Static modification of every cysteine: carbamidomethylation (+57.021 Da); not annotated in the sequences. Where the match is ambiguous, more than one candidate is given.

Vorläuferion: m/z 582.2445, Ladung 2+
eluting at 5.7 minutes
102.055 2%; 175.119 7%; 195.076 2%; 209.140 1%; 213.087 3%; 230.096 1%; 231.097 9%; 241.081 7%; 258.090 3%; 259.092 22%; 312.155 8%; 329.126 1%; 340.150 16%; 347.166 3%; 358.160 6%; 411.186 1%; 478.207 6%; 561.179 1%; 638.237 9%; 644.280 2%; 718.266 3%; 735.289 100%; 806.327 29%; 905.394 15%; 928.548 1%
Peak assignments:
y6: 735.289
y7: 806.327
b2: 259.092
b3-H2O: 340.150
y8: 905.394
y5: 638.237
a2: 231.097
y1: 175.119
b2-H2O: 241.081
b3: 358.160
y4: 478.207
y3: 347.166
int. PC: 258.090
y6-NH3: 718.266
a1: 102.055
int. PCMGD: 561.179
int. PC-CO: 230.096
b4-H2O: 411.186
int. APC: 329.126
Putative peptide: EEVAPCMGDR
How sure: 99%
Mods: only the fixed ones; Chemical formula: C45H74N14O18S2; Precursor mass error: -0.2 ppm; Cleavages seen: 7 of 9; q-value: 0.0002; Residues the ladder does not order: G8-D9

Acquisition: Digestion was done with trypsin. Instrument | Orbitrap Fusion Lumos.